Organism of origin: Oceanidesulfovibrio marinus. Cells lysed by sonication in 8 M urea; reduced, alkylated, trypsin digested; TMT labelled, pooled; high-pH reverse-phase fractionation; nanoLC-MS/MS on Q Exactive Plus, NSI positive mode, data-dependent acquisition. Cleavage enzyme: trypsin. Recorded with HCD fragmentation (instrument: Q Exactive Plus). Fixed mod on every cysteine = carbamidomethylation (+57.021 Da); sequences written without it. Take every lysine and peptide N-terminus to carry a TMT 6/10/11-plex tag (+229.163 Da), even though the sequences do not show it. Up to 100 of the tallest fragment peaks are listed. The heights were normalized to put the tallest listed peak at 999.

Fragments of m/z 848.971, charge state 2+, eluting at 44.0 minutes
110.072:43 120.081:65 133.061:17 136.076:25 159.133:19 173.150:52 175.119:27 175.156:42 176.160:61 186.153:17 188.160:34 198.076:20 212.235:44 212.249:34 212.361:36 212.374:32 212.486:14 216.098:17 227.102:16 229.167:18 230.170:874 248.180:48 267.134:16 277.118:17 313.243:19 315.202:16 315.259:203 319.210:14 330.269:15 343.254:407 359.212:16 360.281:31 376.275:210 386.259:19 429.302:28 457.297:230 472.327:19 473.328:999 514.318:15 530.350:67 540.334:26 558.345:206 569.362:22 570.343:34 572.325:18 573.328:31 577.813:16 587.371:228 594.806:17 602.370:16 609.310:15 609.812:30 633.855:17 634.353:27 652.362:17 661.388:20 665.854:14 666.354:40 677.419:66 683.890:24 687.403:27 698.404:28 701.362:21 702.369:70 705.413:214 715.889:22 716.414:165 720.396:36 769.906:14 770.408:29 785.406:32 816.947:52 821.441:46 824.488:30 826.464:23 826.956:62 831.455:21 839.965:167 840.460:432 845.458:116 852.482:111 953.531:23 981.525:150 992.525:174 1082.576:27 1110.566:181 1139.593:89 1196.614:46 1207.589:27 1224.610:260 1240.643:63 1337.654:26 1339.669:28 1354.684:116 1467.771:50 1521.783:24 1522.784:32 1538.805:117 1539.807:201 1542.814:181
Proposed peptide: LNTFFEENPK
Probability: 0.99
PTMs: only the fixed ones
Monoisotopic mass: 1695.9238 Da
Residues whose order the peaks leave open: none
Peak labels:
mz,ion
120.081,immonium F
216.098,internal NT
230.170,intact tag
277.118,internal FE
315.259,a1
343.254,b1
376.275,y1
429.302,a2
457.297,b2
473.328,y2
530.350,a3
540.334,b3-H2O
558.345,b3
569.362,y3-H2O
570.343,y3-NH3
587.371,y3
677.419,a4
687.403,b4-H2O
698.404,y4-H2O
705.413,b4
716.414,y4
824.488,a5
839.965,p-H2O++
840.460,p-NH3++
845.458,y5
852.482,b5
953.531,a6
981.525,b6
992.525,y6
1082.576,a7
1110.566,b7
1139.593,y7
1196.614,a8
1207.589,b8-NH3
1224.610,b8
1240.643,y8
1337.654,y9-NH3
1354.684,y9